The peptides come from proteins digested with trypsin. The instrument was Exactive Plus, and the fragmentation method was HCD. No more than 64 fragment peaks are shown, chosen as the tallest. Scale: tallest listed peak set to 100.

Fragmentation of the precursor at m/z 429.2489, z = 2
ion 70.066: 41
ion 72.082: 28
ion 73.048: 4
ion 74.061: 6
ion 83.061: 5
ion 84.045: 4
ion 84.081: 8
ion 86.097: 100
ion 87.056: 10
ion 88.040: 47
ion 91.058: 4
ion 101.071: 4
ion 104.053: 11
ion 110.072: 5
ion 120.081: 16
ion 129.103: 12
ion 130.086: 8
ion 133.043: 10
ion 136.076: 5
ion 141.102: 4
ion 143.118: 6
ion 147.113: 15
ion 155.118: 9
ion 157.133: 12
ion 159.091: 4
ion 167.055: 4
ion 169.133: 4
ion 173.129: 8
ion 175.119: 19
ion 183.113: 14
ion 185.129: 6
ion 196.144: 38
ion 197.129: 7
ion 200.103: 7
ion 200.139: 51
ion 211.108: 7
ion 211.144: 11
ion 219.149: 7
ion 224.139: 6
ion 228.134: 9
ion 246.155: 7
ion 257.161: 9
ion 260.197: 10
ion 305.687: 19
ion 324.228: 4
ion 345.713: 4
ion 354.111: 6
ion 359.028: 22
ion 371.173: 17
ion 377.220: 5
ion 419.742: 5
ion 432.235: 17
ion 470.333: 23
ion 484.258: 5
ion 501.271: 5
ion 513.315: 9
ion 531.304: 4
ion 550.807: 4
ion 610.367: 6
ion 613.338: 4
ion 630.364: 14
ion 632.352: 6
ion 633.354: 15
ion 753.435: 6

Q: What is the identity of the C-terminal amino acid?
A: Residue: lysine (K).

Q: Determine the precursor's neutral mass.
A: By the relation M = (m/z − 1.00728) × 2, M is 856.483 Da.

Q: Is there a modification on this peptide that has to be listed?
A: Yes. To be listed: carbamidomethylation on C3.

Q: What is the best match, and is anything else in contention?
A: NLC[Carbamidomethyl]PLIK (confidence 0.98)

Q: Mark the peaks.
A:
- immonium P, 70.07
- immonium K-NH3, 84.08
- immonium L/I, 86.10
- a1, 87.06
- y1-H2O, 129.10
- y1-NH3, 130.09
- immonium C(cam), 133.04
- y1, 147.11
- a2, 200.14
- b2-NH3, 211.11
- b2, 228.13
- y2, 260.20
- PLI internal, 324.23
- LC[Carbamidomethyl]P internal, 371.17
- y4, 470.33
- LC[Carbamidomethyl]PL internal, 484.26
- y5-NH3, 613.34
- y5, 630.36